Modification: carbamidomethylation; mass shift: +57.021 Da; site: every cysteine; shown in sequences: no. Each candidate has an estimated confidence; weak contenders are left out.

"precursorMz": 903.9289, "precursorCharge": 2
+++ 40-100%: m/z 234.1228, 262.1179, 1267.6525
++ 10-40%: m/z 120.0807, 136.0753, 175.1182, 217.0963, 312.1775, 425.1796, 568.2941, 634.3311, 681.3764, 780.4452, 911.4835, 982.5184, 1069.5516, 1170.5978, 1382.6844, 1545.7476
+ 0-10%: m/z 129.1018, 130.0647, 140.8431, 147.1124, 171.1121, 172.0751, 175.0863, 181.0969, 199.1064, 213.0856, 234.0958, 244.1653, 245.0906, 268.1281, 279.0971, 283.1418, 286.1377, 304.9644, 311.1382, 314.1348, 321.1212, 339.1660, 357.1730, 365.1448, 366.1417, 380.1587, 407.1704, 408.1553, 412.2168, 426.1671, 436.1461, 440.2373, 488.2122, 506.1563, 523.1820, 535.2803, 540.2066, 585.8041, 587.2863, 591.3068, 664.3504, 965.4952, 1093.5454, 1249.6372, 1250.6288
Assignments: 175.1182 is y1 +R | 312.1775 is y2 +H | 440.2373 is y3 +Q | 568.2941 is y4 +Q | 681.3764 is y5 +L | 780.4452 is y6 +V | 911.4835 is y7 +M | 982.5184 is y8 +A | 1069.5516 is y9 +S | 535.2803 is y9^2+ | 1170.5978 is y10 +T | 585.8041 is y10^2+ | 1267.6525 is y11 +P | 634.3311 is y11^2+ | 1382.6844 is y12 +D | 1545.7476 is y13 +Y | 262.1179 is b2 +NF | 425.1796 is b3 +Y | 540.2066 is b4 +D | 664.3504 is y5-17 | 965.4952 is y8-17 | 1249.6372 is y11-18 | 1250.6288 is y11-17 | 245.0906 is b2-17 | 407.1704 is b3-18 | 408.1553 is b3-17 | 523.1820 is b4-17 | 234.1228 is a2 | 171.1121 is PT-28 internal | 181.0969 is PT-18 internal | 199.1064 is PT internal | 213.0856 is DP internal | 268.1281 is PTS-18 internal | 279.0971 is YD internal | 283.1418 is FY-28 internal | 286.1377 is PTS internal | 311.1382 is FY internal | 314.1348 is DPT internal | 357.1730 is PTSA internal | 426.1671 is FYD internal | 488.2122 is PTSAM internal | 587.2863 is PTSAMV internal | 120.0807 is imm(F) | 136.0753 is imm(Y)
Interpretation: NFYDPTSAMVLQQHR
Confidence in the match: 99%
Modified residues: none
Chemical formula: C79H119N23O24S
Matched intensity: 88%
Protein: Piwi-like protein 2 (Piwil2, Q8CDG1)
Species: Mus musculus
Measured neutral mass: 1805.843 Da
Residues the ladder does not order: N1-F2

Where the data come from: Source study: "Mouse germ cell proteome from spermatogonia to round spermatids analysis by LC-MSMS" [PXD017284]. organism=Mus musculus. The sample: material: male germ cells; fraction: fraction 4. The enzyme used for digestion was trypsin. Instrument: Q Exactive HF (fragmentation by HCD).